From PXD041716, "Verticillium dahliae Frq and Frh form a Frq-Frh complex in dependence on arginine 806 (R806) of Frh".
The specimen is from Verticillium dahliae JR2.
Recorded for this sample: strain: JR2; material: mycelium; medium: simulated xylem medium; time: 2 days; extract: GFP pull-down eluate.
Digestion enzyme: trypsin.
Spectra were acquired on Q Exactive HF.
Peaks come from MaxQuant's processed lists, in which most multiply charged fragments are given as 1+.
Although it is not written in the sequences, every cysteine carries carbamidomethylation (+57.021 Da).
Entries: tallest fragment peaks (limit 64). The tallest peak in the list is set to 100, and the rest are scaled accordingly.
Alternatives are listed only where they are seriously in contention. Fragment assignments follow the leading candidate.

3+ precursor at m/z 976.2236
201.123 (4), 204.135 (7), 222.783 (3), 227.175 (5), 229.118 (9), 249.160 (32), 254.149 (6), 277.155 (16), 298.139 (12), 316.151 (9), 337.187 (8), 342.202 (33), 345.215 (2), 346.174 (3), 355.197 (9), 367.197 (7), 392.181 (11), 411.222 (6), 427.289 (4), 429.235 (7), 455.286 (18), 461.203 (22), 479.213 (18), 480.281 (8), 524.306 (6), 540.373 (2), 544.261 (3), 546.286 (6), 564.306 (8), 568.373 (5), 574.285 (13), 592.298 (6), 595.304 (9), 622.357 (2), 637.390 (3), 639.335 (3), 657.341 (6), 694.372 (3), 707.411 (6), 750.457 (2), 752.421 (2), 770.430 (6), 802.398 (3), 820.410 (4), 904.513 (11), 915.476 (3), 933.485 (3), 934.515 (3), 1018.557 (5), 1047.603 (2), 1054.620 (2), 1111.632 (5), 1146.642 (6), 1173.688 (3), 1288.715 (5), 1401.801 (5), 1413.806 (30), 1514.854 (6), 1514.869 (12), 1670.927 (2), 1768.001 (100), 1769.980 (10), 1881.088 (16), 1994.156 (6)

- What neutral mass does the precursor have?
  In daltons, 2925.649, from (m/z − 1.00728) × 3.

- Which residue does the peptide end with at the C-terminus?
  It is lysine (K).

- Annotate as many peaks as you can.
  204.135 [y2 +GK] | 367.197 [y3 +Y] | 480.281 [y4 +L] | 595.304 [y5 +D] | 694.372 [y6 +V] | 904.513 [y8 +PI] | 1018.557 [y9 +N] | 1146.642 [y10 +K] | 1413.806 [y13 +PGI] | 707.411 [y13^2] | 1514.854 [y14 +T] | 1670.927 [y16 +GV] | 1768.001 [y17 +P] | 1881.088 [y18 +L] | 1994.156 [y19 +L] | 1111.632 [y21^2 +DL] | 277.155 [b2 +YI] | 392.181 [b3 +D] | 479.213 [b4 +S] | 592.298 [b5 +I] | 820.410 [b7 +ID] | 933.485 [b8 +L] | 461.203 [b4-H2O] | 574.285 [b5-H2O] | 802.398 [b7-H2O] | 915.476 [b8-H2O] | 249.160 [a2] | 564.306 [a5] | 201.123 [int(SI)] | 227.175 [int(II)] | 229.118 [int(ID)] | 254.149 [int(PGV)] | 298.139 [int(IDS-H2O)] | 316.151 [int(IDS)] | 342.202 [int(IID)] | 355.197 [int(PGVT)] | 429.235 [int(IDSI)] | 455.286 [int(IIDL)]

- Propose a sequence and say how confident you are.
  YIDSIIDLLLPGVTPGIKNPIVDLYGK
Conf.: very strong, 99%

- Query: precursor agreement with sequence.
  Theory gives m/z 976.2228; the error is then +0.8 ppm.